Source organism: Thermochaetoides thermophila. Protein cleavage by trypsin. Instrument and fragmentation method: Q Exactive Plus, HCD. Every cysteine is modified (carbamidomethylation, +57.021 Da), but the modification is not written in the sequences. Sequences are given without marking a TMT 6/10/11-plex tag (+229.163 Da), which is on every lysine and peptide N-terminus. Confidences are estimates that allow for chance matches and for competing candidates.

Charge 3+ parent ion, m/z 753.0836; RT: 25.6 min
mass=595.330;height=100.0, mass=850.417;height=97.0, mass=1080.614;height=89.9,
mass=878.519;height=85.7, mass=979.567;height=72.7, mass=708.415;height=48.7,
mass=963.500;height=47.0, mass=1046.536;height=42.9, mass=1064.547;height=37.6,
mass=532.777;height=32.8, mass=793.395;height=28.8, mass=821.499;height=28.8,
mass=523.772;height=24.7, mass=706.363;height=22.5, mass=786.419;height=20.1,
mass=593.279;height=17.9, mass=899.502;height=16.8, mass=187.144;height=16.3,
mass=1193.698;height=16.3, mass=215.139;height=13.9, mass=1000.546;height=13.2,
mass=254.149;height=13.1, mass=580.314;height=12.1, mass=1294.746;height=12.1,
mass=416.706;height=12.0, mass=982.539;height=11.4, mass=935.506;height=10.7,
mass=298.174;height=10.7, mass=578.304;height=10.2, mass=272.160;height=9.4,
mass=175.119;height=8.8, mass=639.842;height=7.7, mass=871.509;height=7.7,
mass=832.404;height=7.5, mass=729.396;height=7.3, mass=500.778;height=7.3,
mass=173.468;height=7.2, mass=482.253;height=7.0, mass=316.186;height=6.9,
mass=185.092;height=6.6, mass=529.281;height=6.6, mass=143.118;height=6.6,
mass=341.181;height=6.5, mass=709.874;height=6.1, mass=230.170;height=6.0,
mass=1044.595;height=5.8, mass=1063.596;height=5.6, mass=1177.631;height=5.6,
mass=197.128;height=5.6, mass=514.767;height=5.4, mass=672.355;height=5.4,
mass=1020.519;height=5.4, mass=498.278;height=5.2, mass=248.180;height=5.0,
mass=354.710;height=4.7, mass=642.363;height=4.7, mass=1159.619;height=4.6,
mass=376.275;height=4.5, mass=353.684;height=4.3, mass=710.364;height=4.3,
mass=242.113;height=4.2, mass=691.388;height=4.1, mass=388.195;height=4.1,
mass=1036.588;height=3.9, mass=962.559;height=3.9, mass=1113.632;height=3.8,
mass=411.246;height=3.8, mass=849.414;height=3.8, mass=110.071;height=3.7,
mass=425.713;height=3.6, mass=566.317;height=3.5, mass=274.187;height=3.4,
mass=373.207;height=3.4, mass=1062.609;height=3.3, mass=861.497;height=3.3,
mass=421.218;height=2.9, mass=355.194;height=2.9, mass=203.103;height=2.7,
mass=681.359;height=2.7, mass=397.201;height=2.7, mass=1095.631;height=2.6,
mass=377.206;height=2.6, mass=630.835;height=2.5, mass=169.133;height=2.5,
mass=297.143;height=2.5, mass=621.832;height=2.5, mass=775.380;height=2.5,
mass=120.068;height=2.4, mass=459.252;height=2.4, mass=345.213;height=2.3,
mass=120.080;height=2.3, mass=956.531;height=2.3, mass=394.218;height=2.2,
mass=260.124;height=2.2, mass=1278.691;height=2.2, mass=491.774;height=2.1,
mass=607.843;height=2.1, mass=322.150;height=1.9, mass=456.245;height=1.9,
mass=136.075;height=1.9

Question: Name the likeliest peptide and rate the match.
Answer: M[+15.9949]TDLSGITITTGILPSHVR
ID confidence: confident
Could also be: none found

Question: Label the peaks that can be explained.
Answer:
ion	m/z
Imm-H	110.071
y1	175.119
int. PS	185.092
int. IT-28	187.144
int. IT-18	197.128
int. TT	203.103
int. IT	215.139
tag ion	230.170
int. TTG-18	242.113
int. GIT-18	254.149
int. TTG	260.124
int. GIT	272.160
y2	274.187
int. LPS	298.174
int. TIT	316.186
int. PSH	322.150
y6^2	354.710
int. ITTG	373.207
b1	377.206
y3-17	394.218
y3	411.246
int. PSHV	421.218
y4	498.278
b3-64	529.281
y5-17	578.304
b3	593.279
y5	595.330
b4-64	642.363
y6-17	691.388
b4	706.363
y6	708.415
b5-64	729.396
b5-18	775.380
b6-64	786.419
b5	793.395
y7	821.499
b6-18	832.404
b6	850.417
y8-17	861.497
y8	878.519
b7-64	899.502
a7	935.506
b7	963.500
y9	979.567
b8-64	1000.546
b8-18	1046.536
y10-18	1062.609
y10-17	1063.596
b8	1064.547
y10	1080.614
b9-64	1113.632
b9-18	1159.619
b9	1177.631
y11	1193.698
b10	1278.691
y12	1294.746

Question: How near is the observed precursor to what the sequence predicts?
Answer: The m/z calculates to 753.0856, so the error is -2.7 ppm.

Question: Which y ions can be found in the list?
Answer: y1, y2, y3, y4, y5, y6, y7, y8, y9, y10, y11 and y12.

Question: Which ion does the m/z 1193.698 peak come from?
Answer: m/z 1193.698 is identified as y11, representing the last 11 residues (ITTGILPSHVR), charge 1+.

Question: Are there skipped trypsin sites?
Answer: There are none.